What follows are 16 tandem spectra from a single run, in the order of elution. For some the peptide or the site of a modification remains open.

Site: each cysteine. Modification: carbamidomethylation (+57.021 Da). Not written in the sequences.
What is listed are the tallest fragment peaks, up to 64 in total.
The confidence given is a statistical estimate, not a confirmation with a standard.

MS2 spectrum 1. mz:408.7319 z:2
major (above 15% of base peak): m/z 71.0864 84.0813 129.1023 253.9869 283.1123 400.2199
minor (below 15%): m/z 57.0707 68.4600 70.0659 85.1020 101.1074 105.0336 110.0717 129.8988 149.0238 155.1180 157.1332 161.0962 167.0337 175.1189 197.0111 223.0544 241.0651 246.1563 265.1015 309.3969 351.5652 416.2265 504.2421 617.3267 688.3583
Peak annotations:
- y1 +R, 175.1189
- y2 +A, 246.1563
- y4 +EE, 504.2421
- y5 +I, 617.3267
- y6 +A, 688.3583
- a1, 101.1074
- parent-NH3++, 400.2199
- K-NH3 immonium, 84.0813
First choice: KAIEEAR
Estimated probability: 0.90
Cleavages seen: 5 of 6
Source protein: Phosphoserine aminotransferase (serC, Q9HZ66)
Protein's organism: Pseudomonas aeruginosa
Residues whose order the peaks leave open: none

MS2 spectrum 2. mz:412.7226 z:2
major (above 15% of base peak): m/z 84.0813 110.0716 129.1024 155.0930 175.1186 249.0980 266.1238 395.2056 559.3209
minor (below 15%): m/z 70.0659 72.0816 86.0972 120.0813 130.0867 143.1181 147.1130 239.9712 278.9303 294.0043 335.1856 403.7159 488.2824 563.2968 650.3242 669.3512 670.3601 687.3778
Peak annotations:
- y1 +R, 175.1186
- y4 +ALE, 488.2824
- y5 +A, 559.3209
- y6 +Q, 687.3778
- b2 +HQ, 266.1238
- b6, 650.3242
- y6-H2O++, 335.1856
- b2-NH3, 249.0980
- parent-H2O++, 403.7159
- L/I immonium, 86.0972
- H immonium, 110.0716
First choice: HQAALER
Estimated probability: 0.95
Cleavages seen: 4 of 6
Source protein: Protein phosphatase CheZ (cheZ, Q51434)
Protein's organism: Pseudomonas aeruginosa
Residues whose order the peaks leave open: A4-E6

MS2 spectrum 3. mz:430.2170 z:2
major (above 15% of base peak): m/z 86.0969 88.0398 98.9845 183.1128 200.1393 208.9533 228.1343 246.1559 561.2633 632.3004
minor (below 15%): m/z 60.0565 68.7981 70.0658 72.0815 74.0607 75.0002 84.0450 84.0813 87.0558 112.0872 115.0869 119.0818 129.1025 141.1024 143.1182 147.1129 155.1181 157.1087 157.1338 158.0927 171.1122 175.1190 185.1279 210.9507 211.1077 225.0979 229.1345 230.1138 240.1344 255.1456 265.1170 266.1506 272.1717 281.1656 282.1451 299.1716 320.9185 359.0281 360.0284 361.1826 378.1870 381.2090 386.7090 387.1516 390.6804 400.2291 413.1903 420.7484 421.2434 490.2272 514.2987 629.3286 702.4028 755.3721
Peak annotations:
- y1 +R, 175.1190
- y2 +A, 246.1559
- y3 +D, 361.1826
- y4 +E, 490.2272
- y5 +A, 561.2633
- y6 +A, 632.3004
- b2 +NL, 228.1343
- b3 +A, 299.1716
- y1-H2O, 157.1087
- y1-NH3, 158.0927
- b2-NH3, 211.1077
- b3-NH3, 282.1451
- a1, 87.0558
- a2, 200.1393
- internal LA-CO, 157.1338
- internal LA, 185.1279
- internal AAED, 387.1516
- E-H2O immonium, 84.0450
- L/I immonium, 86.0969
- D immonium, 88.0398
- R-NH3 immonium, 112.0872
First choice: NLAAEDAR
Estimated probability: 0.99
Cleavages seen: 6 of 7
Source protein: Probable ATP-binding component of ABC transporter (PA4222, Q9HWG7)
Protein's organism: Pseudomonas aeruginosa
Residues whose order the peaks leave open: N1-L2

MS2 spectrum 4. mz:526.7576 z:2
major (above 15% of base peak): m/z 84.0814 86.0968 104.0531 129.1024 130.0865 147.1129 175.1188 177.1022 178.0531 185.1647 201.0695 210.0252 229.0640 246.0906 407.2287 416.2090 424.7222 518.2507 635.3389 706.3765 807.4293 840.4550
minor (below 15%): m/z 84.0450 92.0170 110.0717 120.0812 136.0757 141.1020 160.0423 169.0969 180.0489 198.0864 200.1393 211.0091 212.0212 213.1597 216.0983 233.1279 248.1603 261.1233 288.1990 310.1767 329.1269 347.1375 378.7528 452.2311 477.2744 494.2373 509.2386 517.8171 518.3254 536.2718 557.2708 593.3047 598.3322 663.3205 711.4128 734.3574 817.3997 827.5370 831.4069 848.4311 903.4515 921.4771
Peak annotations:
- y1 +K, 147.1129
- y2 +Y, 310.1767
- y3 +P, 407.2287
- y4 +E, 536.2718
- y5 +V, 635.3389
- y6 +A, 706.3765
- y7 +T, 807.4293
- b2 +MN, 246.0906
- b3 +T, 347.1375
- y1-H2O, 129.1024
- y1-NH3, 130.0865
- y8-H2O, 903.4515
- y8-H2O++, 452.2311
- b2-NH3, 229.0640
- b3-H2O, 329.1269
- internal NT-H2O, 198.0864
- internal NT, 216.0983
- internal PY-CO, 233.1279
- internal PY, 261.1233
- E-H2O immonium, 84.0450
- K-NH3 immonium, 84.0814
- M immonium, 104.0531
- Y immonium, 136.0757
First choice: MNTAVEPYK
Estimated probability: 0.99
Cleavages seen: 7 of 8
Source protein: Probable enoyl-CoA hydratase/isomerase (PA0745, Q9I5I4)
Protein's organism: Pseudomonas aeruginosa
Residues whose order the peaks leave open: M1-N2

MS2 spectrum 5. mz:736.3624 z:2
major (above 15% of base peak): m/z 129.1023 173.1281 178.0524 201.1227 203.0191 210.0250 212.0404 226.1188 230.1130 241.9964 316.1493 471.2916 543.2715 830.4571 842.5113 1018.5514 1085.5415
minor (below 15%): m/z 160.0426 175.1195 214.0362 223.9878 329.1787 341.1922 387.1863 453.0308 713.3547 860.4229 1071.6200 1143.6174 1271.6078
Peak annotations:
- y3 +HGK, 341.1922
- y7, 713.3547
- y8 +F, 860.4229
- y10 +PQ, 1085.5415
- y10++, 543.2715
- y12 +DA, 1271.6078
- b2 +TV, 201.1227
- b3 +D, 316.1493
- b4 +A, 387.1863
- y1-H2O, 129.1023
- a2, 173.1281
First choice: TVDAPQFGTDVHGK
Estimated probability: 0.90
Cleavages seen: 6 of 13
Source protein: Probable 2-hydroxyacid dehydrogenase (PA3896, Q9HXB7)
Protein's organism: Pseudomonas aeruginosa
Residues whose order the peaks leave open: T1-V2, P5-Q6, G8-V11, H12-K14

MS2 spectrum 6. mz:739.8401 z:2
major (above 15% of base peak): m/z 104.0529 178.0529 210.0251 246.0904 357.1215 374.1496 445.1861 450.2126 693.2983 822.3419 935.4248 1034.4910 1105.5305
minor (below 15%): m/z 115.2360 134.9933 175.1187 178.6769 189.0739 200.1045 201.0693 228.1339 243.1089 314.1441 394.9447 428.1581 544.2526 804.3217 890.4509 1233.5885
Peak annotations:
- y1 +R, 175.1187
- y4 +GMS, 450.2126
- y6 +QD, 693.2983
- y7 +E, 822.3419
- y8 +I, 935.4248
- y9 +V, 1034.4910
- y10 +A, 1105.5305
- y11 +Q, 1233.5885
- b2 +MN, 246.0904
- b3 +Q, 374.1496
- b4 +A, 445.1861
- b5 +V, 544.2526
- b3-NH3, 357.1215
- b4-NH3, 428.1581
- internal QA, 200.1045
- internal NQ, 243.1089
- internal NQA, 314.1441
- M immonium, 104.0529
First choice: MNQAVIEQDGMSR
Estimated probability: 0.99
Cleavages seen: 8 of 12
Source protein: Probable chemotaxis protein (chpC, G3XD95)
Protein's organism: Pseudomonas aeruginosa
Residues whose order the peaks leave open: M1-N2, Q8-D9, G10-S12

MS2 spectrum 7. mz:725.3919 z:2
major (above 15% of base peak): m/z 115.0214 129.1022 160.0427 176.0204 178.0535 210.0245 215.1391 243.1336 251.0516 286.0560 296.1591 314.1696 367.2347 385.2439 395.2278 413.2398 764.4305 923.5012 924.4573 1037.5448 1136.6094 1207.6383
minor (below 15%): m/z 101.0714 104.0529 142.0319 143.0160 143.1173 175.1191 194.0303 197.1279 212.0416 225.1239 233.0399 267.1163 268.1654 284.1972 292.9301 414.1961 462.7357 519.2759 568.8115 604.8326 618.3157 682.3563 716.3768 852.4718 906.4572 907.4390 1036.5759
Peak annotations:
- y7, 764.4305
- y8 +C, 924.4573
- y8++, 462.7357
- y9 +L, 1037.5448
- y9++, 519.2759
- y10 +V, 1136.6094
- y10++, 568.8115
- y11 +A, 1207.6383
- b2 +EL, 243.1336
- b3 +A, 314.1696
- b4 +V, 413.2398
- y1-H2O, 129.1022
- y8-H2O, 906.4572
- y8-NH3, 907.4390
- b2-H2O, 225.1239
- b3-H2O, 296.1591
- b4-H2O, 395.2278
- a2, 215.1391
- a4, 385.2439
- parent-H2O++, 716.3768
- internal LAV, 284.1972
First choice: ELAVLCPAGTYKK
Estimated probability: 0.90
Cleavages seen: 5 of 12
Residues whose order the peaks leave open: E1-L2, P7-K13

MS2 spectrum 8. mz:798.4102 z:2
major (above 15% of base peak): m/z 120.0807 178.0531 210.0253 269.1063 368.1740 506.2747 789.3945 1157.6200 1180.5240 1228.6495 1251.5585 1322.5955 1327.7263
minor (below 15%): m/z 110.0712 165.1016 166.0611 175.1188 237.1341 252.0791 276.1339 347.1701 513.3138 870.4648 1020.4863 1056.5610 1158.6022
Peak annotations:
- y1 +R, 175.1188
- y4 +QPL, 513.3138
- y7 +IED, 870.4648
- y9 +SV, 1056.5610
- y10 +T, 1157.6200
- y11 +A, 1228.6495
- y12 +V, 1327.7263
- b2 +MH, 269.1063
- b3 +V, 368.1740
- internal HV, 237.1341
- H immonium, 110.0712
First choice: MHVATSVIEDQPLR
Estimated probability: 0.90
Cleavages seen: 7 of 13
Source protein: L-2,4-diaminobutyrate:2-ketoglutarate 4-aminotransferase, PvdH (pvdH, Q9I168)
Protein's organism: Pseudomonas aeruginosa
Residues whose order the peaks leave open: M1-H2, S6-V7, I8-D10, Q11-L13

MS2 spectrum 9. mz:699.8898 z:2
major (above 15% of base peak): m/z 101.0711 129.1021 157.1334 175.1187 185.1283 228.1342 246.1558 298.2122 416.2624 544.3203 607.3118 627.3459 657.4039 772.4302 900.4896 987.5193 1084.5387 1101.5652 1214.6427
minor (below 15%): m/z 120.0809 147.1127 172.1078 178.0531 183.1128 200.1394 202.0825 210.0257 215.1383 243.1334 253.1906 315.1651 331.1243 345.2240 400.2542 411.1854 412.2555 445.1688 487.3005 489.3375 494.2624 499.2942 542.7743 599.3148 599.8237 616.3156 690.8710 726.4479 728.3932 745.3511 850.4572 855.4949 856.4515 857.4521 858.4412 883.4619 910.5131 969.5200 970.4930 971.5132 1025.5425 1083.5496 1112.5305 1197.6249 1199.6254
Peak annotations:
- y1 +R, 175.1187
- y2 +A, 246.1558
- y3 +V, 345.2240
- y4 +A, 416.2624
- y5 +A, 487.3005
- y6 +G, 544.3203
- y7 +L, 657.4039
- y8 +D, 772.4302
- y9 +Q, 900.4896
- y10 +S, 987.5193
- y10++, 494.2624
- y11 +N, 1101.5652
- y12 +L, 1214.6427
- b2 +AL, 185.1283
- b3 +L, 298.2122
- b4 +N, 412.2555
- b6 +SQ, 627.3459
- y9-NH3, 883.4619
- y10-NH3, 970.4930
- y11-H2O, 1083.5496
- y11-NH3, 1084.5387
- y11-NH3++, 542.7743
- y12-NH3, 1197.6249
- y12-NH3++, 599.3148
- a2, 157.1334
- internal LN-CO, 200.1394
- internal NS, 202.0825
- internal LN, 228.1342
- internal LNS, 315.1651
- internal SQD, 331.1243
- internal NSQD, 445.1688
- Q immonium, 101.0711
First choice: ALLNSQDLGAAVAR
Estimated probability: 0.99
Cleavages seen: 12 of 13
Source protein: Pyoverdine export outer membrane protein OpmQ (opmQ, Q9I189)
Protein's organism: Pseudomonas aeruginosa
Residues whose order the peaks leave open: A1-L2

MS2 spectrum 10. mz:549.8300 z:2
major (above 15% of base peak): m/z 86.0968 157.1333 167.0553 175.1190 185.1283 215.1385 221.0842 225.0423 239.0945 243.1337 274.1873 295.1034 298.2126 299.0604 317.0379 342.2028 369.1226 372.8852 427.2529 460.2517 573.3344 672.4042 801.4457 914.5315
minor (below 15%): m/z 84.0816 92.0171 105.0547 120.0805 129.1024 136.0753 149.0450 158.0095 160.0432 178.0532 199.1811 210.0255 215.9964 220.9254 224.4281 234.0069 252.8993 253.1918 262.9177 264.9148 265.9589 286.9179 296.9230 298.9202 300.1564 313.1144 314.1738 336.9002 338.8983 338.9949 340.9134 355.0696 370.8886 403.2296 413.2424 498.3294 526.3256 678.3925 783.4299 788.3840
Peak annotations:
- y1 +R, 175.1190
- y2 +V, 274.1873
- y3 +E, 403.2296
- y4 +G, 460.2517
- y5 +L, 573.3344
- y6 +V, 672.4042
- y7 +E, 801.4457
- y8 +L, 914.5315
- b2 +AI, 185.1283
- b3 +L, 298.2126
- b4 +E, 427.2529
- b5 +V, 526.3256
- y7-H2O, 783.4299
- a2, 157.1333
- a5, 498.3294
- internal LE-CO, 215.1385
- internal LE, 243.1337
- internal LGE, 300.1564
- internal LEV, 342.2028
- L/I immonium, 86.0968
First choice: AILEVLGEVR
Estimated probability: 0.50
Close rivals: ALLEVLGEVR [0.50]
Mass alone cannot separate the I and L versions.

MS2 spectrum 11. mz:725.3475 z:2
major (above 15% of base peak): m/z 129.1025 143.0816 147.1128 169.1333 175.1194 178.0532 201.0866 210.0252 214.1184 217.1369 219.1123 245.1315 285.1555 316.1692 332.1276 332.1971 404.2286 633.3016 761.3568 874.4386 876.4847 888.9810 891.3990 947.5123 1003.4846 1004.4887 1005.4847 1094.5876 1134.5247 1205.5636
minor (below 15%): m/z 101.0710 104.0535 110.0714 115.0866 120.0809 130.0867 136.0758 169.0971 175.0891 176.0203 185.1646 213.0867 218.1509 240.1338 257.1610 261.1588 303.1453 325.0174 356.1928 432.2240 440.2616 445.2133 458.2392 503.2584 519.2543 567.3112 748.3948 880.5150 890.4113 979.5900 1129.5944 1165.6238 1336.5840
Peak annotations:
- y1 +K, 147.1128
- y2 +A, 218.1509
- y3 +W, 404.2286
- y4 +D, 519.2543
- y5 +N, 633.3016
- y6 +Q, 761.3568
- y7 +L, 874.4386
- y8 +M, 1005.4847
- y9 +E, 1134.5247
- y10 +A, 1205.5636
- b2 +LM, 245.1315
- b3 +A, 316.1692
- b4 +E, 445.2133
- y1-H2O, 129.1025
- y1-NH3, 130.0867
- a2, 217.1369
- internal AE, 201.0866
- internal MAE, 332.1276
- internal LQN, 356.1928
- Q immonium, 101.0710
- M immonium, 104.0535
First choice: LMAEMLQNDWAK
Estimated probability: 0.99
Cleavages seen: 10 of 11
Source protein: Di/tripeptide-binding protein 1 (dppA1, A0A0H2ZGV2)
Protein's organism: Pseudomonas aeruginosa
Residues whose order the peaks leave open: L1-M2

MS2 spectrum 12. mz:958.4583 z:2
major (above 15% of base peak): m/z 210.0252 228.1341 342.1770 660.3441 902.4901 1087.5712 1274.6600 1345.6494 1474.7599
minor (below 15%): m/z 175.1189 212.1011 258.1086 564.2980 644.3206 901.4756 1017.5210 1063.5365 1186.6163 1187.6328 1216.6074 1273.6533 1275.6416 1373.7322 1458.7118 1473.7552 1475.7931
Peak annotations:
- y1 +R, 175.1189
- y8, 902.4901
- y10 +GQ, 1087.5712
- y11 +E, 1216.6074
- y12 +E, 1345.6494
- b2 +NP, 212.1011
First choice: NPDMLEEGQDVLITGER
Estimated probability: 0.90
Cleavages seen: 6 of 16
Source protein: Probable transcriptional regulator (PA0159, Q9I6X3)
Protein's organism: Pseudomonas aeruginosa
Residues whose order the peaks leave open: N1-P2, D3-L5, G8-Q9, D10-E16
Likely also present: NLNVTVSGLDQLPPQYR, 2+, precursor 957.51. Ions: b2 228.1341, b3 342.1770, y5 660.3441, y10 1186.6163, y11 1273.6533, y13 1473.7552

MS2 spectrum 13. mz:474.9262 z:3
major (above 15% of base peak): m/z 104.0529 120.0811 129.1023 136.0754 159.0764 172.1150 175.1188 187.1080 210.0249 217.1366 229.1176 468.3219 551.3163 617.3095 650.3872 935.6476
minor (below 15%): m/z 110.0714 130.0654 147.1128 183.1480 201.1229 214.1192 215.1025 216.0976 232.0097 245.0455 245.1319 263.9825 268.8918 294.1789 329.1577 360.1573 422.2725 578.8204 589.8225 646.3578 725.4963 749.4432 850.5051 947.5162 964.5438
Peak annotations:
- y1 +K, 147.1128
- y2 +F, 294.1789
- y3 +K, 422.2725
- y4 +E, 551.3163
- y5 +V, 650.3872
- y6 +V, 749.4432
- y7 +T, 850.5051
- y8 +N, 964.5438
- y10++ +DV, 589.8225
- y11++ +I, 646.3578
- b2 +MI, 245.1319
- b3 +D, 360.1573
- y1-H2O, 129.1023
- y8-NH3, 947.5162
- a2, 217.1366
- internal DV-CO, 187.1080
- internal TV, 201.1229
- internal VN, 214.1192
- internal DV, 215.1025
- internal NT, 216.0976
- internal ID, 229.1176
- M immonium, 104.0529
- F immonium, 120.0811
First choice: MIDVNTVVEKFK
Estimated probability: 0.99
Cleavages seen: 11 of 11
Source protein: UDP-N-acetyl-D-glucosamine 6-dehydrogenase (wbpA, G3XD94)
Protein's organism: Pseudomonas aeruginosa
Residues whose order the peaks leave open: none

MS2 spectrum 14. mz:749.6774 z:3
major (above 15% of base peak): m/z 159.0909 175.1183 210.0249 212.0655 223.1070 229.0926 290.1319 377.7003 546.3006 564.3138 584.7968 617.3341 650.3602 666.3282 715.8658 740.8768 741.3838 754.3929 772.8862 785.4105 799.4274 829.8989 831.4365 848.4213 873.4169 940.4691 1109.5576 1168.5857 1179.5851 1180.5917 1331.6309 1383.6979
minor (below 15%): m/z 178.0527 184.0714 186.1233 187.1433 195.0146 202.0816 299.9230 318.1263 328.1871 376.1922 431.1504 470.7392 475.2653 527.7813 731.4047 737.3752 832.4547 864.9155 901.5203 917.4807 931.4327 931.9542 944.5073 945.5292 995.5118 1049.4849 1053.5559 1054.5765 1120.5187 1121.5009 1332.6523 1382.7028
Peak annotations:
- y1 +R, 175.1183
- y3 +NS, 376.1922
- y4 +V, 475.2653
- y5 +A, 546.3006
- y6 +A, 617.3341
- y7 +H, 754.3929
- y7++, 377.7003
- y8 +W, 940.4691
- y8++, 470.7392
- y9 +L, 1053.5559
- y10 +D, 1168.5857
- y10++, 584.7968
- y11 +Y, 1331.6309
- y11++, 666.3282
- y12++ +V, 715.8658
- y13++ +N, 772.8862
- y14++ +N, 829.8989
- y15++ +S, 873.4169
- y7-NH3, 737.3752
- y15-NH3++, 864.9155
- internal SN-H2O, 184.0714
- internal SN, 202.0816
- internal NN, 229.0926
- internal SNND, 431.1504
- W immonium, 159.0909
First choice: ASNNDSNNVYDLWHAAVNSR
Estimated probability: 0.99
Cleavages seen: 14 of 19
Source protein: Type IV pilus biogenesis factor PilY1 (pilY1, Q9HVM8)
Protein's organism: Pseudomonas aeruginosa
Residues whose order the peaks leave open: A1-D5, N18-S19

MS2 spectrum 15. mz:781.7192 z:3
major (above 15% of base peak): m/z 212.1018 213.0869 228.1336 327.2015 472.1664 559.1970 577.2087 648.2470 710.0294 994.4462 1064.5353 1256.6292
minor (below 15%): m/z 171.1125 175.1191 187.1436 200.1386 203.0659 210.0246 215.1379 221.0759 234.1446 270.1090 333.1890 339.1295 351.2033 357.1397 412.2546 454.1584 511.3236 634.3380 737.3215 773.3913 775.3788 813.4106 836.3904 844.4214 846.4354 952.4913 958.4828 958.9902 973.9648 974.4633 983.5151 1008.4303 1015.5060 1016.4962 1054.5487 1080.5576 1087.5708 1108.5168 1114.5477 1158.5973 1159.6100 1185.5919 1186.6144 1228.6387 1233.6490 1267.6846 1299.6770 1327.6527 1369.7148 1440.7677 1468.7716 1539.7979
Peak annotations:
- y2 +DS, 221.0759
- y6, 577.2087
- y7 +A, 648.2470
- b2 +VQ, 228.1336
- b3 +V, 327.2015
- b5 +LA, 511.3236
- b12++, 634.3380
- y2-H2O, 203.0659
- y6-H2O, 559.1970
- a2, 200.1386
- internal PDG, 270.1090
- internal PDGS, 357.1397
- internal QVLA, 412.2546
- internal PDGSD, 472.1664
First choice: VQVLAGLEEGDRLLMAAPDGSDS
Estimated probability: 0.90
Cleavages seen: 7 of 22
Source protein: Pyoverdine export membrane fusion protein PvdR (pvdR, Q9I191)
Protein's organism: Pseudomonas aeruginosa
Residues whose order the peaks leave open: V1-Q2, L4-A5, G6-R12, L13-A16, P18-S21, D22-S23

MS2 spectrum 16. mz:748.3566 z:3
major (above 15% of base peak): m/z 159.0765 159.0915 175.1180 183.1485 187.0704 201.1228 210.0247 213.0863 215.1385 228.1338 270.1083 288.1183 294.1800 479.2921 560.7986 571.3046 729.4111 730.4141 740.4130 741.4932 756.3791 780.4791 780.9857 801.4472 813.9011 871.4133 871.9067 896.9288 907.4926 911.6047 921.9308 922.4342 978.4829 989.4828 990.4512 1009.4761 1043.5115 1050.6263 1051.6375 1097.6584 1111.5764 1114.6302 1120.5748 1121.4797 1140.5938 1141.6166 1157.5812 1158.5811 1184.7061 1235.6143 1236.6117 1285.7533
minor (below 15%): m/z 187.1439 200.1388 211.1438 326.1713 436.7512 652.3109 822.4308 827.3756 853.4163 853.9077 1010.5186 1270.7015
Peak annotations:
- y2 +FK, 294.1800
- y9, 1120.5748
- y9++, 560.7986
- y10 +D, 1235.6143
- y12++ +YL, 756.3791
- y13++ +D, 813.9011
- y14++ +D, 871.4133
- y15++ +T, 921.9308
- y16++ +I, 978.4829
- b2 +GT, 159.0765
- b3 +E, 288.1183
- b3-H2O, 270.1083
- b9-H2O, 990.4512
- W immonium, 159.0915
- y15++ isotope, 922.4342
- y10 isotope, 1236.6117
First choice: GTEITDDYLDGLERGQWFK
Estimated probability: 0.99
Cleavages seen: 9 of 18
Source protein: DNA-directed RNA polymerase subunit beta (rpoB, Q51561)
Protein's organism: Pseudomonas aeruginosa
Residues whose order the peaks leave open: G1-T2, Y8-L9, G11-W17, F18-K19

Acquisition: The sample material stems from Pseudomonas aeruginosa PAO1. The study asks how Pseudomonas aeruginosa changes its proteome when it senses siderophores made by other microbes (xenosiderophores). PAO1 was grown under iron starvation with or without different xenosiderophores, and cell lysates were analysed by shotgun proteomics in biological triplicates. The sample: strain: PAO1; material: cell lysate; medium: iron-starvation medium. Proteolytic enzyme: trypsin. Acquisition was done on Q Exactive.